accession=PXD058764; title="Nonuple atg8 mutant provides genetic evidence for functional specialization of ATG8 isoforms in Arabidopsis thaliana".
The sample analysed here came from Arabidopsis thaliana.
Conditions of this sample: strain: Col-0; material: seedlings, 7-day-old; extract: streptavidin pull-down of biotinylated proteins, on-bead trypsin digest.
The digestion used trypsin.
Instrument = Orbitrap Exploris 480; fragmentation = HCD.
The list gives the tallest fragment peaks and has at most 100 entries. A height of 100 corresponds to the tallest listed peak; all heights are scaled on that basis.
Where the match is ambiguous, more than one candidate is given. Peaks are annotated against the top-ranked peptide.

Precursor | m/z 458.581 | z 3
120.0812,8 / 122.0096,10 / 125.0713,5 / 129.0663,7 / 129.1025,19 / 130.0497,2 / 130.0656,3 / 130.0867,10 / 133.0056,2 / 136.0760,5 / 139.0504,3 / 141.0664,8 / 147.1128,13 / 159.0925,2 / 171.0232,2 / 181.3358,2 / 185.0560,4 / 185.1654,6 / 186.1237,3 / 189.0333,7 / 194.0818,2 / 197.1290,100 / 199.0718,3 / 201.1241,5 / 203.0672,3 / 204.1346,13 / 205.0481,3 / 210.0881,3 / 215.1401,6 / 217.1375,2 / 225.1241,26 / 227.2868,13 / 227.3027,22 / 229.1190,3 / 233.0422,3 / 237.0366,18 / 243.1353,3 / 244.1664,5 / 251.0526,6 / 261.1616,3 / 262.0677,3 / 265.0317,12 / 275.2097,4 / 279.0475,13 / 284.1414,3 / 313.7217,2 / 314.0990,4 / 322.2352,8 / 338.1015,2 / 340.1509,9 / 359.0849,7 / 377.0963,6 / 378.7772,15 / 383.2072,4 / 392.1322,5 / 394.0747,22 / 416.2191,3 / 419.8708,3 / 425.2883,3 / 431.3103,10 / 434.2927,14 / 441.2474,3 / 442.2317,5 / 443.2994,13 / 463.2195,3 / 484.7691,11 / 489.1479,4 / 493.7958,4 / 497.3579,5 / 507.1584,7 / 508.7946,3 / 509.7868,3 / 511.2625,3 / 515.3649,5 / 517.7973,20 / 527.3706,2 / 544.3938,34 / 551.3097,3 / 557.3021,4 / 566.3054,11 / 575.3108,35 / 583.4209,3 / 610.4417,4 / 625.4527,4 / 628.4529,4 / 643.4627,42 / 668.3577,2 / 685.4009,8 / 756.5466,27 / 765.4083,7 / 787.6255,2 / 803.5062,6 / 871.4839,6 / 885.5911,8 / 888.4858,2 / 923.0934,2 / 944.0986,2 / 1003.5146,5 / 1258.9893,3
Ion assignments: 197.1290 a2, 643.4627 y5, 575.3108 y9^2+, 544.3938 y4, 756.5466 y6, 225.1241 b2, 394.0747 internal-DC(mmts)E, 517.7973 y8^2+, 129.1025 y1-18, 237.0366 internal-DC(mmts)-28, 378.7772 y6^2+, 434.2927 y7-18^2+, 147.1128 y1, 443.2994 y7^2+, 279.0475 internal-C(mmts)E, 265.0317 internal-DC(mmts), 566.3054 y9-18^2+, 431.3103 y3, 130.0867 y1-17, 340.1509 b3, 322.2352 y5^2+, 885.5911 y7, 507.1584 internal-LDC(mmts)E, 215.1401 internal-EL-28, 251.0526 internal-C(mmts)E-28, 392.1322 internal-C(mmts)EL, 201.1241 internal-LD-28, 497.3579 internal-VIRK, 489.1479 b4, 275.2097 y2, 508.7946 y8-18^2+, 229.1190 internal-LD, 243.1353 internal-EL, 527.3706 y4-17, 313.7217 y5-17^2+
Best match: (pyro)-QLDC(mmts)ELVIRKK 0.50; else (pyro)-QLDC(mmts)EIVIRKK 0.50
Measured neutral mass: 1372.721 Da